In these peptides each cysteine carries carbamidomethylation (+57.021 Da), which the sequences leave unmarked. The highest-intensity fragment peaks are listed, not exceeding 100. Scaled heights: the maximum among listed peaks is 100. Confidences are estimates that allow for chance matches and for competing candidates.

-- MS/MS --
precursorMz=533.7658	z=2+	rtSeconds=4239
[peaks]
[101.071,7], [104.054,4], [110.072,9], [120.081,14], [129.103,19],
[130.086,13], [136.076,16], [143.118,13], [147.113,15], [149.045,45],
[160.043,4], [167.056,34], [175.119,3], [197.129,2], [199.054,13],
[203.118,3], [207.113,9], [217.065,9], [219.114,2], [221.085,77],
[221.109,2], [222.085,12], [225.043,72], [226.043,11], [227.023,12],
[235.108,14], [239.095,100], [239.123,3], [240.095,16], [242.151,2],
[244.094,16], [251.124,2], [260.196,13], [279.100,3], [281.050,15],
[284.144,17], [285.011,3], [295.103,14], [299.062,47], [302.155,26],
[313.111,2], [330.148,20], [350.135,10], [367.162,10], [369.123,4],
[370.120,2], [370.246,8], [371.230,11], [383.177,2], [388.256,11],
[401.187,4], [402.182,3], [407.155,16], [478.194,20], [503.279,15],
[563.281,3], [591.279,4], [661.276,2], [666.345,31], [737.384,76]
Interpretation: [Formyl]-MGIAYDQIK (fairly high, 85%)
Monoisotopic mass: 1065.5165 Da; Precursor mass error: +0.5 ppm; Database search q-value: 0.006; Source protein: (R)-2-hydroxy-4-methylpentanoate CoA-transferase (hadA, Q5U921); Organism: Clostridioides difficile
Peak labels:
101.071 → Imm-Q
104.054 → Imm-M
129.103 → y1-H2O
130.086 → y1-NH3
136.076 → Imm-Y
147.113 → y1
160.043 → b1
199.054 → b2-H2O
217.065 → b2
242.151 → internal GIA
260.196 → y2
302.155 → a3
330.148 → b3
350.135 → internal AYD
370.246 → y3-H2O
371.230 → y3-NH3
383.177 → b4-H2O
388.256 → y3
401.187 → b4
407.155 → internal YDQ
478.194 → internal AYDQ
503.279 → y4
666.345 → y5
737.384 → y6

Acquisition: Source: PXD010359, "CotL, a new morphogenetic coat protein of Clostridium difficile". Species of origin: Clostridioides difficile 630. Experimental condition: strain: 630; material: spores; extract: total spore proteins, urea 8 M. Peptides were produced with trypsin as the protease. Setup: Q Exactive HF, HCD.